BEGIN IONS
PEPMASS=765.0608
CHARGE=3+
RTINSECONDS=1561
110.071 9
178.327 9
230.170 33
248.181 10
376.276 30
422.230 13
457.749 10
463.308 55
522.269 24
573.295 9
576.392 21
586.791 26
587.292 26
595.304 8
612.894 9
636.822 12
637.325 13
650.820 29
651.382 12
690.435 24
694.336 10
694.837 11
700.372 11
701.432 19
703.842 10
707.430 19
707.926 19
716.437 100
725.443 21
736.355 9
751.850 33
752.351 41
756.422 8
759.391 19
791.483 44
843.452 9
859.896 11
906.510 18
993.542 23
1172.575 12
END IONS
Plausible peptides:
1. [+229.1629]-RQAEEAEEQSN[+0.9840]TNLSK[+229.1629] [99%]
Share of listed intensity explained: 62%
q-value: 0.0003
Protein: Myosin-2 (Myh2, G3UW82)
Residues: 1887-1902
Taxon: Mus musculus
Measured neutral mass: 2292.161 Da
Stretches of unproven order: R1-E5
Fragment assignments: whole tag 230.170, y1 376.276, b5^2 422.230, b6^2 457.749, y2 463.308, b7^2 522.269, y3 576.392, b8^2 586.791, b8^2 M+1 587.292, b9^2 650.820, y4 690.435, b10^2 694.336, b10^2 M+1 694.837, b11^2 751.850, b11^2 M+1 752.351, parent-17^3 759.391, y5 791.483, b5 843.452, y6 906.510, y7 993.542, b8 1172.575

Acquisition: In terms of species, the sample is from Mus musculus. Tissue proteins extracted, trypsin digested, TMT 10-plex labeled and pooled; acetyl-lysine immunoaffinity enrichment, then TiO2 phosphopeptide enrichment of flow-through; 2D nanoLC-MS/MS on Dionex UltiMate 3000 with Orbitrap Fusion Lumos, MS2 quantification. Peptides were produced with trypsin as the protease. Measured on Orbitrap Fusion Lumos.